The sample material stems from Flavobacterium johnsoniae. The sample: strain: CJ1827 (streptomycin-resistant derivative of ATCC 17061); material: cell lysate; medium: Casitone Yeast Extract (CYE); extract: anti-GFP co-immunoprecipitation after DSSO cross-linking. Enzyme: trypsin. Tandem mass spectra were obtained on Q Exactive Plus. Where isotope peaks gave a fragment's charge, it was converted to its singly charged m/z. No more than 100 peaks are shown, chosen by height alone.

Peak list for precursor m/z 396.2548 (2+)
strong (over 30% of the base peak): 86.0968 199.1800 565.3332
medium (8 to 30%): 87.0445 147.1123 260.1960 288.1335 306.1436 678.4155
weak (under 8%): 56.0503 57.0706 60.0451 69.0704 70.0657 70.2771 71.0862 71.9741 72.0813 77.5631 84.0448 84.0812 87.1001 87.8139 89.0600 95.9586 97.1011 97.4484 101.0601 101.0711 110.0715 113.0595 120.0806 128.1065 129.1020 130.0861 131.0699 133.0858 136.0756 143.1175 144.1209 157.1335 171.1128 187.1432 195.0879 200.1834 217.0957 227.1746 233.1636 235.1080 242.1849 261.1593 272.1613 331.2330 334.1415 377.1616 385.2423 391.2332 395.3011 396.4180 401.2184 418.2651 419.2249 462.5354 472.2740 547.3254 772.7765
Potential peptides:
1) IIFSAIK - 0.99
Mods: none
Theoretical neutral mass: 790.4953 Da
Mass error: -0.3 ppm
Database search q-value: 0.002
Observed mass: 790.495 Da
Peaks accounted for:
  147.1123 y1
  260.1960 y2
  331.2330 y3
  418.2651 y4
  565.3332 y5
  678.4155 y6
  227.1746 b2
  129.1020 y1-H2O
  130.0861 y1-NH3
  242.1849 y2-H2O
  547.3254 y5-H2O
  199.1800 a2
  217.0957 int. FS-H2O
  233.1636 int. IF-CO
  235.1080 int. FS
  261.1593 int. IF
  272.1613 int. SAI
  288.1335 int. FSA-H2O
  306.1436 int. FSA
  419.2249 int. IFSA
  60.0451 imm. S
  84.0812 imm. K-NH3
  86.0968 imm. L/I
  120.0806 imm. F
  87.1001 imm. L/I iso1
  200.1834 a2 iso1